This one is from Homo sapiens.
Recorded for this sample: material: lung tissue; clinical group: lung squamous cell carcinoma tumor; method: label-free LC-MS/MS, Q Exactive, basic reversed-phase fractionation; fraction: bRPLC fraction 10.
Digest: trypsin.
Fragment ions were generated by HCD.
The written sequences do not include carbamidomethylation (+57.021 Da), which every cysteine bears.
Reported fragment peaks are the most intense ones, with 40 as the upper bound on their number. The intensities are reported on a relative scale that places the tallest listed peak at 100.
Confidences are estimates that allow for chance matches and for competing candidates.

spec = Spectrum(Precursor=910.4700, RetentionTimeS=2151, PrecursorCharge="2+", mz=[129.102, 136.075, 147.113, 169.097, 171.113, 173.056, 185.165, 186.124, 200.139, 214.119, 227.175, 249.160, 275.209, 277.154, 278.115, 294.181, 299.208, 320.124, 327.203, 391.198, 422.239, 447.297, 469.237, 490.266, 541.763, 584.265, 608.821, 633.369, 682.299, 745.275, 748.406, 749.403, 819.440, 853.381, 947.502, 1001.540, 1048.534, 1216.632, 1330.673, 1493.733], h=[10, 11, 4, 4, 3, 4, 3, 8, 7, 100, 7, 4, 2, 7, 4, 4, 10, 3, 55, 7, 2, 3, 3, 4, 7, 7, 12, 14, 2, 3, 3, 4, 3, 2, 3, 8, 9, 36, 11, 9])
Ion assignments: 147.11: y1 +K, 275.21: y2 +K, 447.30: y4 +TA, 633.37: y5 +W, 748.41: y6 +D, 819.44: y7 +A, 947.50: y8 +Q, 1048.53: y9 +T, 1216.63: y11 +PA, 608.82: y11(2+), 1330.67: y12 +N, 1493.73: y13 +Y, 214.12: b2 +(+43.01)-AV, 327.20: b3 +I, 490.27: b4 +Y, 129.10: y1-H2O, 186.12: a2, 299.21: a3, 169.10: internal-PA, 200.14: internal-AK, 249.16: internal-IY-CO, 277.15: internal-IY, 278.12: internal-YN, 391.20: internal-IYN, 469.24: internal-PATQA, 584.27: internal-PATQAD, 136.08: immonium Y
Top candidate: (+43.01)-AVIYNPATQADWTAKK (confidence 99%)
Modified residues: carbamylation on the N-terminus
Formula: C82H126N22O25
Theoretical neutral mass: 1818.9264 Da
Bond coverage: 12 of 15
From protein: Myosin-10 (MYH10, P35580)
Position in protein: 19-34
Protein's organism: Homo sapiens
Precursor neutral mass: 1818.925 Da